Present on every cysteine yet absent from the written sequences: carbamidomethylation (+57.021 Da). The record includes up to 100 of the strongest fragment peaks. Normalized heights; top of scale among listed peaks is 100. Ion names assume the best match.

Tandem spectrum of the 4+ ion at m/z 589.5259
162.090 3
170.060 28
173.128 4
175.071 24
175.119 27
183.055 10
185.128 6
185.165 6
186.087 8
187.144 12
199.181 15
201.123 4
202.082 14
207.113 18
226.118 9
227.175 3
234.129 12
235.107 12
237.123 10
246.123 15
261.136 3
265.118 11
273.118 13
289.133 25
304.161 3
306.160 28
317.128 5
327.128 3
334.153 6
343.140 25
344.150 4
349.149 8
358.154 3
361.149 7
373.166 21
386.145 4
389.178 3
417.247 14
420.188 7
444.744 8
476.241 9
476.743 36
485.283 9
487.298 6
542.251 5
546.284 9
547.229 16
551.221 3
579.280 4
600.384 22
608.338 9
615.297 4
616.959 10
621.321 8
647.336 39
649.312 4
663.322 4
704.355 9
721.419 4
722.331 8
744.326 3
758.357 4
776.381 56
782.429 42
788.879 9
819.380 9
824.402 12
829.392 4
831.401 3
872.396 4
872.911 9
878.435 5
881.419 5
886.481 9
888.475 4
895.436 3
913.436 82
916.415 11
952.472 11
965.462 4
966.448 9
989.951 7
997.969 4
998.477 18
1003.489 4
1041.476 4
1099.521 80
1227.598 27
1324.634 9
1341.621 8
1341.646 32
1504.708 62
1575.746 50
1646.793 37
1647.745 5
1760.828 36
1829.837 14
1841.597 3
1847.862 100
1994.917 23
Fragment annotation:
mz,ion
175.119,y1 +R
304.161,y2 +E
417.247,y3 +L
546.284,y4 +E
647.336,y5 +T
776.381,y6 +E
913.436,y7 +H
1099.521,y8 +W
1227.598,y9 +K
1341.646,y10 +N
1504.708,y11 +Y
1575.746,y12 +A
1646.793,y13 +A
1760.828,y14 +N
1847.862,y15 +S
1994.917,y16 +F
997.969,y16^2
175.071,b2 +SS
361.149,b3 +W
758.357,y6-H2O
895.436,y7-H2O
1324.634,y10-NH3
872.396,y14-NH3^2
1829.837,y15-H2O
343.140,b3-H2O
186.087,internal NA
202.082,internal SN
207.113,internal FS-CO
235.107,internal FS
273.118,internal SNA
306.160,internal WF-CO
334.153,internal WF
349.149,internal FSN
420.188,internal FSNA
Rank 1: SSWFSNAAYNKWHETELER
Conf.: 99%
Mods: none; Calculated monoisotopic mass: 2354.0716 Da; Intensity explained: 60%; Bond coverage: 17 of 18; From protein: MSC1 protein (SMACR_07332, A0A8S8ZCX6); Position in protein: 20-38; Precursor neutral mass: 2354.074 Da; Order taken from the database: none

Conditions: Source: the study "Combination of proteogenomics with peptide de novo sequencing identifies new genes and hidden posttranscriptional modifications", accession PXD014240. Species sampled: Sordaria macrospora. Sample conditions: strain: R19027 (wild type); genotype: wild type; genome: PRJNA391581; material: mycelium; time: 7 days; medium: BMM liquid medium; method: trypsin digestion, pH 8. Digest: trypsin.